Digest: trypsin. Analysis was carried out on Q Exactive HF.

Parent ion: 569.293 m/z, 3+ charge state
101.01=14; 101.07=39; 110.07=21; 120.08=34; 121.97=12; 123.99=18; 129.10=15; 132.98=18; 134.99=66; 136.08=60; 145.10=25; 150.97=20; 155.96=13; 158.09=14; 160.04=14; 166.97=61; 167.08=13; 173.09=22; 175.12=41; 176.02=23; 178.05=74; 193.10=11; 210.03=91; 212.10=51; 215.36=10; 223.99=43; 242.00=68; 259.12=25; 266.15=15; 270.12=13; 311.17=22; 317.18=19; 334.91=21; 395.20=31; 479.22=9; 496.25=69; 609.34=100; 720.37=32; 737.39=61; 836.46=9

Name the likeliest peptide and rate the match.
TAQWTAPNVQLTGYR (prob. 99%)

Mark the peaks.
101.07 = imm Q, 136.08 = imm Y, 145.10 = a2, 158.09 = y1-NH3, 173.09 = b2, 175.12 = y1, 311.17 = internal PNV, 395.20 = y3, 479.22 = y4-NH3, 496.25 = y4, 609.34 = y5, 720.37 = y6-NH3, 737.39 = y6, 836.46 = y7

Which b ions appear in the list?
b2.

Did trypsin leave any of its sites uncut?
There are none.

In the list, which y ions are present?
y1, y3, y4, y5, y6 and y7.

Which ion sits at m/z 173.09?
That's b2 at m/z 173.09, in other words the first 2 residues (TA), charge 1+.